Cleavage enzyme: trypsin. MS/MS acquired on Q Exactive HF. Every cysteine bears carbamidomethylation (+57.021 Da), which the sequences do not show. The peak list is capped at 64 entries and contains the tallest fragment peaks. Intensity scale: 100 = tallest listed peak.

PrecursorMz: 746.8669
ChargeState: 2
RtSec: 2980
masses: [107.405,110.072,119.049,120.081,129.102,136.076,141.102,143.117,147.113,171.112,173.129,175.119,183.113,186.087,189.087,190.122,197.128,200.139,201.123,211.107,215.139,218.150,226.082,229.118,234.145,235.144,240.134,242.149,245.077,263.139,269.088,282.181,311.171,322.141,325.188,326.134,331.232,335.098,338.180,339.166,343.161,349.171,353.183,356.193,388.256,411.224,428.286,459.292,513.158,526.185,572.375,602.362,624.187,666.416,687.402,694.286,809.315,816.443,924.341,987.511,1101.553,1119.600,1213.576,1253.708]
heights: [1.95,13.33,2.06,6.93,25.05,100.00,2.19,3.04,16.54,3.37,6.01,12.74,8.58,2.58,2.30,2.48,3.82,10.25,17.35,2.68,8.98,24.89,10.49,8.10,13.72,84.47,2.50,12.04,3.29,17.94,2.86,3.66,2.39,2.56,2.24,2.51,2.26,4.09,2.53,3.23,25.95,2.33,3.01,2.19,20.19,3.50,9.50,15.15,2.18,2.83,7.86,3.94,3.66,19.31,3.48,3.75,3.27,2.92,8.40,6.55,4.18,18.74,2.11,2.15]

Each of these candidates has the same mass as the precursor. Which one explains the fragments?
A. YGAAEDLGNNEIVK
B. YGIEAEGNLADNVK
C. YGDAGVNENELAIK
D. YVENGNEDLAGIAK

D
Matching the b and y ions to the spectrum gives 2 for A, 1 for B, 4 for C and 11 for D.

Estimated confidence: 99%
Ions assigned: 129.102 y1-18, 136.076 Imm-Y, 143.117 internal-GI-28, 147.113 y1, 171.112 internal-GI, 200.139 y2-18, 201.123 y2-17, 211.107 internal-VE-18, 218.150 y2, 229.118 internal-VE, 235.144 a2, 242.149 internal-LAG, 245.077 internal-ED, 263.139 b2, 331.232 y3, 343.161 internal-VEN, 388.256 y4, 459.292 y5, 572.375 y6, 687.402 y7, 816.443 y8, 987.511 y10, 1101.553 y11, 1213.576 y12-17